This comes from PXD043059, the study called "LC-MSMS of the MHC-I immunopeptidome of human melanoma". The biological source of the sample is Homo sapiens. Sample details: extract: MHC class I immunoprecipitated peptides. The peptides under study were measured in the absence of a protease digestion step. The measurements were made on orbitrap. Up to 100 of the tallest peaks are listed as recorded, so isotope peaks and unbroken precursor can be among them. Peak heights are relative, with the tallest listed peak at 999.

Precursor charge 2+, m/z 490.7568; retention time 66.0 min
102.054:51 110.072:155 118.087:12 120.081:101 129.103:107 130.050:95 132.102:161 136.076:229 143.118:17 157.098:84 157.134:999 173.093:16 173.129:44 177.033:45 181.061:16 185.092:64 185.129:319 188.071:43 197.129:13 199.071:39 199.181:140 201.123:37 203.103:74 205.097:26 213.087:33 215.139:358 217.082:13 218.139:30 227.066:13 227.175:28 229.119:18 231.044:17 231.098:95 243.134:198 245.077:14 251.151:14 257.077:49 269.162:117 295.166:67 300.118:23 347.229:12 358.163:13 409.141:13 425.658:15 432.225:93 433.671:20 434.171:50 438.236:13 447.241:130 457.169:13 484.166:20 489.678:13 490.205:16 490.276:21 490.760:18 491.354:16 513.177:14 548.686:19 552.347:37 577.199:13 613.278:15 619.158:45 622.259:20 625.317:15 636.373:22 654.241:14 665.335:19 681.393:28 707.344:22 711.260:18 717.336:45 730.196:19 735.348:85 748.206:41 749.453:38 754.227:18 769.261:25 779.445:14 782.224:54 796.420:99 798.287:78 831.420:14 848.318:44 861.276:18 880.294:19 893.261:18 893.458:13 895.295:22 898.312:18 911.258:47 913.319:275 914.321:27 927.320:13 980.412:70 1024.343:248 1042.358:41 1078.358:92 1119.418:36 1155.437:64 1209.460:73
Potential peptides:
1) SPDEALVHL | 0.90
Modified residues: none; Intensity explained: 16%; Bond coverage: 7 of 8; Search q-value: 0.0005; Protein: DNA polymerase zeta catalytic subunit (REV3L, O60673); Precursor neutral mass: 979.499 Da
Peak assignments:
y1	132.10
immonium H	110.07
y8^2	447.24
y2	269.16
y7	796.42
a2	157.10
b2	185.09
immonium E	102.05
y5	552.35
y6	681.39
b3	300.12
precursor^2	490.76
b6	613.28
y2-H2O	251.15
y8	893.46
y8-H2O^2	438.24